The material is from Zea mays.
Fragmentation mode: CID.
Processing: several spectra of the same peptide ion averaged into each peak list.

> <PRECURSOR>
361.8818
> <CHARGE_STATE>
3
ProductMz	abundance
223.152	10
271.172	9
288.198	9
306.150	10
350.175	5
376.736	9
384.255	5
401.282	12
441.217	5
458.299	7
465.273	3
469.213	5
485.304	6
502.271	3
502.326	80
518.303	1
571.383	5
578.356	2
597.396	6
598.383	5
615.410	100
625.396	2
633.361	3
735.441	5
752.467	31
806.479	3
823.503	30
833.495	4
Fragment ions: y2+ +LR at 288.198, y3+ +L at 401.282, y4+ +T at 502.326, y5+ +I at 615.410, y6+ +H at 752.467, y6++ at 376.736, y7+ +A at 823.503, b4+ at 469.213, y2-NH3+ at 271.172, y3-NH3+ at 384.255, y4-NH3+ at 485.304, y5-H2O+ at 597.396, y5-NH3+ at 598.383, y6-NH3+ at 735.441, y7-NH3+ at 806.479, a4+ at 441.217, internal-PAH at 306.150, internal-HITL at 465.273, internal-PAHITL at 633.361
Putative IDs: {"YPAHITLLR": "99%"}
Mods: none | Molecular formula: C51H82N14O12 | Calculated mass: 1082.6237 Da | Explained intensity: 90% | Bonds covered: 6 of 8